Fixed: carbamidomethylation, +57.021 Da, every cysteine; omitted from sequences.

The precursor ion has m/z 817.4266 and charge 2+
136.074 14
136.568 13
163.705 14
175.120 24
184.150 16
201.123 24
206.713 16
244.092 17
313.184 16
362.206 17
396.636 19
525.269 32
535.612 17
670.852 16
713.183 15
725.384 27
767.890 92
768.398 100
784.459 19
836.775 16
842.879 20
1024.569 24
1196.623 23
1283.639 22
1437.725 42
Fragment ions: imm(Y) (136.074); int(SL) (201.123); y3 (362.206); y4 (525.269); y6 (725.384); y15++ (767.890); y15++ M+1 (768.398); y9 (1024.569); y11 (1196.623); y12 (1283.639); y14 (1437.725)
Proposed peptide: VPGPSGDVSLSIYNTK
Posterior probability: 0.99
Calculated monoisotopic mass: 1632.8359 Da
Explained intensity: 64%
Backbone bonds with an ion: 8 of 15
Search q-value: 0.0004
Order not shown by the fragments: G3-P4, G6-D7, V8-L10, S11-I12, N14-K16

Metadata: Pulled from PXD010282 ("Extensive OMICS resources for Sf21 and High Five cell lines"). The study's record names Spodoptera frugiperda and Trichoplusia ni. Sample conditions: strain: High Five; material: cells; extract: tryptic peptides, high pH reversed-phase prefractionated; method: MaxQuant Andromeda peak list, HCD FTMS. Protein digestion was performed with trypsin. Fragments with a clear isotope pattern were recalculated as singly charged ions.